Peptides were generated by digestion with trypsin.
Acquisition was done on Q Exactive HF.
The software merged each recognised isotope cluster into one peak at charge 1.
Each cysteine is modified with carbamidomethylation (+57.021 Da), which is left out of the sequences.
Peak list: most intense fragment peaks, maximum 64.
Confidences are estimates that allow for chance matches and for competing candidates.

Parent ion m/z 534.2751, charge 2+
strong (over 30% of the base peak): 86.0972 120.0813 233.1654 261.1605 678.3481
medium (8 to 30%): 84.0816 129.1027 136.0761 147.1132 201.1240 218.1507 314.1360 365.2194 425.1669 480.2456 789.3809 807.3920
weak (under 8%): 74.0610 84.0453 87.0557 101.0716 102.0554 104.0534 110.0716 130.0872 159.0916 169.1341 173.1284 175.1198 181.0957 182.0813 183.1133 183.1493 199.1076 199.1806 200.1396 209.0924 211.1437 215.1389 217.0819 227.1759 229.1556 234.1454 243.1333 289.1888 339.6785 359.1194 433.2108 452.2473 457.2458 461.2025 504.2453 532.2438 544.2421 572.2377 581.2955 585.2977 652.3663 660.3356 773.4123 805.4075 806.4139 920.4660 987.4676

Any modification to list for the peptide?
The answer is no.

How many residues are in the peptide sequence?
Residue count: 9.

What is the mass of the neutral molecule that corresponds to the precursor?
1066.536 Da, the result of (m/z minus 1.00728) times 2.

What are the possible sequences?
FLEPTDFAK
Confidence: 0.99

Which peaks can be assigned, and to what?
74.0610 [imm(T)], 84.0453 [imm(E-H2O)], 84.0816 [imm(K-NH3)], 86.0972 [imm(L/I)], 102.0554 [imm(E)], 120.0813 [imm(F)], 129.1027 [y1-H2O], 130.0872 [y1-NH3], 147.1132 [y1], 181.0957 [internal PT-H2O], 199.1076 [internal PT], 200.1396 [y2-H2O], 201.1240 [y2-NH3], 215.1389 [internal LE-CO], 217.0819 [internal TD], 218.1507 [y2], 233.1654 [a2], 243.1333 [internal LE], 261.1605 [b2], 314.1360 [internal PTD], 339.6785 [y6^2], 365.2194 [y3], 461.2025 [internal PTDF], 480.2456 [y4], 532.2438 [internal PTDFA], 581.2955 [y5], 660.3356 [y6-H2O], 678.3481 [y6], 789.3809 [y7-H2O], 807.3920 [y7]